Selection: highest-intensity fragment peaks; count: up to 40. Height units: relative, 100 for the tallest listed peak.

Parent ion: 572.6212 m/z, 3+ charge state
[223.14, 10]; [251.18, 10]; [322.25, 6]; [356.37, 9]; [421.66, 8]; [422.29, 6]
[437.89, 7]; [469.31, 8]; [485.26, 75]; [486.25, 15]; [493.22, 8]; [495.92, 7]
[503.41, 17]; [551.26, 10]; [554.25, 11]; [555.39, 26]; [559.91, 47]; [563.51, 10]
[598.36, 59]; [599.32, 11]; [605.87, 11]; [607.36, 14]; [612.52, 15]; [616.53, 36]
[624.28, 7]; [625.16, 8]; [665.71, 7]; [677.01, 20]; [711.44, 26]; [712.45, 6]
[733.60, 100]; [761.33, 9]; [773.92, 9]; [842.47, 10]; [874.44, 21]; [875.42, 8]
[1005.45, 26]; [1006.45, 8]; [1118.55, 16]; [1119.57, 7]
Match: SYLENPGLMLLYM(+15.99)R (very high)
Modifications: oxidation on M13 | Error: -0.3 ppm | Backbone bonds with an ion: 10 of 13 | Observed mass: 1714.842 Da
Peaks accounted for:
322.25 y2
485.26 y3
598.36 y4
711.44 y5
356.37 y5^2
842.47 y6
421.66 y6^2
555.39 y9^2
612.52 y10^2
677.01 y11^2
733.60 y12^2
251.18 b2
493.22 b4
761.33 b7
874.44 b8
437.89 b8^2
1005.45 b9
503.41 b9^2
1118.55 b10
559.91 b10^2
616.53 b11^2
469.31 y7-18^2
223.14 a2
607.36 b5 or b11-18^2
486.25 y3+i
599.32 y4+i
712.45 y5+i
875.42 b8+i
1006.45 b9+i
1119.57 b10+i

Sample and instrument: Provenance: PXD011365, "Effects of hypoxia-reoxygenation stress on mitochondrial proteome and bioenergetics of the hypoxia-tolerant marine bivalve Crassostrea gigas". The material is from Magallana gigas. Conditions of this sample: material: gill mitochondria; extract: phosphoprotein-enriched mitochondrial proteins. Digestion of the proteins employed trypsin. MS2 resolution: low (0.5 m/z tolerance).